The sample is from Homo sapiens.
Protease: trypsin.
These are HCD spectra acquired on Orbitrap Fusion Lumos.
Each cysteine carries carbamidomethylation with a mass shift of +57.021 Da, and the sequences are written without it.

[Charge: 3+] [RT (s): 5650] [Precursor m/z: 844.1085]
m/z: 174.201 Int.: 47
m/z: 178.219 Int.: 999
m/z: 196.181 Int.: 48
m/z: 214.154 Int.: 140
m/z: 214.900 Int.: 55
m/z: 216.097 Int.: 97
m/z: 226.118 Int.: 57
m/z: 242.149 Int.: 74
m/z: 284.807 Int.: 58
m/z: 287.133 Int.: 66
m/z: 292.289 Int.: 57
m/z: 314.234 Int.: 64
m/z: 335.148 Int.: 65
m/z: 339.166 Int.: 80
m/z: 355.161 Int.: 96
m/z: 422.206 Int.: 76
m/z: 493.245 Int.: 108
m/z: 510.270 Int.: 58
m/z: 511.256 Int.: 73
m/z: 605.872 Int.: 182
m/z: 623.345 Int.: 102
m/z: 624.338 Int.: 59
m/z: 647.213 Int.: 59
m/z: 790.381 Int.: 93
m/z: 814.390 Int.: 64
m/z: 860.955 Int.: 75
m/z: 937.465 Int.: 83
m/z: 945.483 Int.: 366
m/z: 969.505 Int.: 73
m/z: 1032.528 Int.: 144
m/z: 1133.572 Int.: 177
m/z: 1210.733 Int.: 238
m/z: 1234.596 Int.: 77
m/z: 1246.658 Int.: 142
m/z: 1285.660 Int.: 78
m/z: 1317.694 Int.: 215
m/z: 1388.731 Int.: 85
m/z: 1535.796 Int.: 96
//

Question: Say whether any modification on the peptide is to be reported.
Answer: Yes, list a diglycine remnant of ubiquitin on K15.

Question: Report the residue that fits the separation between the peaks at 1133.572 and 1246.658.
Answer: Spacing 113.086 -> leucine or isoleucine (L/I), residue mass 113.084.

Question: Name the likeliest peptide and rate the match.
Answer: QLNTALPQEFAALTK[GG]ELNVCR (very strong, 99%)

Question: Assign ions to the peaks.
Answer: 214.154 a2; 216.097 internal NT; 226.118 internal PQ; 242.149 b2; 287.133 internal NTA; 335.148 y2; 339.166 b3-NH3; 355.161 internal PQE; 510.270 b5-H2O; 511.256 b5-NH3; 623.345 b6-H2O; 624.338 b6-NH3; 790.381 y6; 945.483 y15 2+; 1032.528 y7; 1133.572 y8; 1246.658 y9; 1317.694 y10; 1388.731 y11; 1535.796 y12

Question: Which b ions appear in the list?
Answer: b2.

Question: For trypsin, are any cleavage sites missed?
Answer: None.

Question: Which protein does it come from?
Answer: Liprin-alpha-1 (PPFIA1, Q13136), residues 81 to 101.

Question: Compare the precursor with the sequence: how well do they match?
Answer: Calculation gives m/z 844.1076, hence an error of +1.1 ppm.